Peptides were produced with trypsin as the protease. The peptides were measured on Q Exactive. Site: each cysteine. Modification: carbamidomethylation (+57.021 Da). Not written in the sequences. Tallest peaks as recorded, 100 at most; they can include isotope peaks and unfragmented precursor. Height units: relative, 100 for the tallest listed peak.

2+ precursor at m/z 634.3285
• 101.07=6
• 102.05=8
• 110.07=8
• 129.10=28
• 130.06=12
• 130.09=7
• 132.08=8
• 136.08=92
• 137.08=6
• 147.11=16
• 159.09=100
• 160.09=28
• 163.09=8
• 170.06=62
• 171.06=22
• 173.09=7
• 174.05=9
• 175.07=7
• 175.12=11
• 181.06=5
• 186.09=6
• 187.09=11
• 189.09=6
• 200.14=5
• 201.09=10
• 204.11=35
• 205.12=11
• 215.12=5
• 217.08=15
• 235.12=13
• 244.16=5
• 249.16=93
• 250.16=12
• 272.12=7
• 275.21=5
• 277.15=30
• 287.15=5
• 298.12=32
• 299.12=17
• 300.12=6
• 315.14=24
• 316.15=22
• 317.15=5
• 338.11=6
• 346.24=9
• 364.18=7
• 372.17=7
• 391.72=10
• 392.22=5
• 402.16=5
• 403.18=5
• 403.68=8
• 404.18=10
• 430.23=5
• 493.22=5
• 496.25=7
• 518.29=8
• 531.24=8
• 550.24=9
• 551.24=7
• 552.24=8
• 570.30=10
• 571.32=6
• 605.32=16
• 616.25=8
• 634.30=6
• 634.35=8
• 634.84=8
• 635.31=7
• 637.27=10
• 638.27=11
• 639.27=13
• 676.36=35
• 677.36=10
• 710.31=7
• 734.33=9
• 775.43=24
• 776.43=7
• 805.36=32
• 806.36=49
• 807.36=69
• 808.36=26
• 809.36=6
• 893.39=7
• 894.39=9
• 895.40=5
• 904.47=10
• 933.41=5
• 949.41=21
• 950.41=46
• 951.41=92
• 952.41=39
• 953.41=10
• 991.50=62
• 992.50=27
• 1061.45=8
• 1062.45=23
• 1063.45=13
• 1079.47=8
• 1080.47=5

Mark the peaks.
249.16 a(2)
136.08 imm Y
991.50 y(10)
676.36 y(7)
277.15 b(2)
129.10 y(1)-H2O
992.50 y(10) M+1
775.43 y(8)
316.15 internal SEV
605.32 y(6)
147.11 y(1)
250.16 a(2) M+1
904.47 y(9)
677.36 y(7) M+1
346.24 y(3)
102.05 imm E
518.29 y(5)
776.43 y(8) M+1
130.09 y(1)-NH3
496.25 y(10)²⁺
364.18 b(3)
137.08 imm Y M+1
275.21 y(2)
493.22 b(4)
317.15 internal SEV M+1

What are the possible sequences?
YLSEVASGDAKK
Estimated probability: 0.99